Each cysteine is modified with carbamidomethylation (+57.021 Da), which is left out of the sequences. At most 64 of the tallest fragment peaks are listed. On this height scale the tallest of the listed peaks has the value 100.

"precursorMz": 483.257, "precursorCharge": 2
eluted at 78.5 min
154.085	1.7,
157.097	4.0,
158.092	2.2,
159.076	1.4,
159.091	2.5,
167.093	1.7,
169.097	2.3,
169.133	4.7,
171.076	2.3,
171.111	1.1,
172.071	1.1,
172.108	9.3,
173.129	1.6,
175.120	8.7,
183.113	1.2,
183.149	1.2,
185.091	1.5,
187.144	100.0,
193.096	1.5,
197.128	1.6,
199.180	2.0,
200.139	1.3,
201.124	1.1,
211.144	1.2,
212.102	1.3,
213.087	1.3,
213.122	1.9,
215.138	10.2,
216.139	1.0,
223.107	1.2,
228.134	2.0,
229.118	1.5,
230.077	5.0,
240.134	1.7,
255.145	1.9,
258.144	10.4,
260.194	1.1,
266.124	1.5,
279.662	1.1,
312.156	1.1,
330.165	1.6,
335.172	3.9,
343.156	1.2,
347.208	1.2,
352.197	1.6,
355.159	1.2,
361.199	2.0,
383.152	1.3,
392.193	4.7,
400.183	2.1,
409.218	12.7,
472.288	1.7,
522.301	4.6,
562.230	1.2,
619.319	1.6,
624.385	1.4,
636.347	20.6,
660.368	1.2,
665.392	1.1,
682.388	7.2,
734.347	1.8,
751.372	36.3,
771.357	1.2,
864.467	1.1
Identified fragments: 171.11 -> internal LG; 172.11 -> y1-NH3; 187.14 -> a2; 197.13 -> b2-H2O; 200.14 -> internal NL-CO; 201.12 -> internal LD-CO; 215.14 -> b2; 228.13 -> internal NL; 229.12 -> internal LD; 230.08 -> internal DN; 312.16 -> b3-H2O; 330.17 -> b3; 335.17 -> y2-NH3; 352.20 -> y2; 392.19 -> y3-NH3; 400.18 -> internal DNLG; 409.22 -> y3; 522.30 -> y4; 619.32 -> y5-NH3; 636.35 -> y5; 734.35 -> y6-NH3; 751.37 -> y6
Rank 1: TLDNLGYR[Methyl] (prob. 70%)
Observed mass: 964.499 Da

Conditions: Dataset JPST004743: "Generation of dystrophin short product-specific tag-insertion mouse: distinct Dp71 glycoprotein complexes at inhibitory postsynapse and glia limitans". Sample from Mus musculus. Digest: trypsin. Acquired on Q Exactive with HCD.